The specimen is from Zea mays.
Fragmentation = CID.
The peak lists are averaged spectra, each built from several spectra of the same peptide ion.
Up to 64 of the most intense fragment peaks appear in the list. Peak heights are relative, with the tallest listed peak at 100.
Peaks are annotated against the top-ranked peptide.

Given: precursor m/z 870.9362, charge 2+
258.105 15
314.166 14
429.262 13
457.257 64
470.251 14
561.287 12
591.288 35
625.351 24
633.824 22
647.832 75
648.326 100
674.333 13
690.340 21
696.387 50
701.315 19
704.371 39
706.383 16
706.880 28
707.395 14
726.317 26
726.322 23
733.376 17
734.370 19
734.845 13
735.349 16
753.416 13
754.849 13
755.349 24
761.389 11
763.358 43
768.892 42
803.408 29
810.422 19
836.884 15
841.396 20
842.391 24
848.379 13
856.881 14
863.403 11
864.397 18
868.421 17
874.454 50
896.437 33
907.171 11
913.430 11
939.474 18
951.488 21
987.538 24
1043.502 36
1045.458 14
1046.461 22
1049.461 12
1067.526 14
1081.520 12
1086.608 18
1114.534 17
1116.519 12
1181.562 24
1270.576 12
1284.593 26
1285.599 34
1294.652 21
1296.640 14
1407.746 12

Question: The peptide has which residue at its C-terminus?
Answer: D (aspartate).

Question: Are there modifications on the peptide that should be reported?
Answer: No modifications to list.

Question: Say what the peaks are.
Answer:
314.17	int LEA
429.26	a4
457.26	b4
470.25	int NILE
625.35	b6
674.33	y6
696.39	b7
753.42	b8
810.42	b9
913.43	y8-H2O
939.47	b10
1045.46	y10
1067.53	b11
1116.52	y11
1181.56	b12
1284.59	y13
1285.60	y13 isotope
1294.65	b13
1407.75	b14

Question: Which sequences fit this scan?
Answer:
1) LTLEPAAGGEQNILEAD	very strong, 99%

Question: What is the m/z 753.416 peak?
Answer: Peak m/z 753.416 -> b8: the first 8 residues (LTLEPAAG), charge 1+.

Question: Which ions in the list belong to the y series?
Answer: y6, y10, y11 and y13.

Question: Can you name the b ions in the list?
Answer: b4, b6, b7, b8, b9, b10, b11, b12, b13 and b14.